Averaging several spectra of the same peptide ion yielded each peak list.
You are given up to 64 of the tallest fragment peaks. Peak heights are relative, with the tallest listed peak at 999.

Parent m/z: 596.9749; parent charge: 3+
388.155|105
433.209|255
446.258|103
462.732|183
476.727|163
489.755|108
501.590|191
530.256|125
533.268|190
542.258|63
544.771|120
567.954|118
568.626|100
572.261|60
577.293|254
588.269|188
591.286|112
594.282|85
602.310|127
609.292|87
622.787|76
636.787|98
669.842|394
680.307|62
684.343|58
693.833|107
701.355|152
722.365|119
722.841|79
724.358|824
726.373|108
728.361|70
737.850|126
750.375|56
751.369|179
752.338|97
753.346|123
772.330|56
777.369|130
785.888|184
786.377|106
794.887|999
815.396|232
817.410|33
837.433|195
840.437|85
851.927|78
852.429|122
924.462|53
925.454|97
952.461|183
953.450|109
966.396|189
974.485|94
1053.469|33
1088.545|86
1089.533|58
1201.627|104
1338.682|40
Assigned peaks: int(SYH) (388.155), b4-H2O (433.209), y4 (446.258), b8²⁺ (476.727), y13³⁺ (530.256), b9²⁺ (533.268), y9²⁺ (544.771), y14³⁺ (567.954), y5 (577.293), b5 (588.269), p-NH3³⁺ (591.286), y11²⁺ (669.842), b6 (701.355), y6 (724.358), y12²⁺ (751.369), y13-H2O²⁺ (785.888), y13-NH3²⁺ (786.377), y13²⁺ (794.887), b7 (815.396), y7 (837.433), a8 (924.462), b8 (952.461), b8+i (953.450), y8 (974.485), y9 (1088.545), y9+i (1089.533), y10 (1201.627), y11 (1338.682)
Call: SLSYHINHLFMELGK
Confidence: 99%
Mods: none | Share of listed intensity explained: 66% | Cleavages seen: 11 of 14

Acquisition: Sampled organism(s): Zea mays. Fragment ions were generated by CID.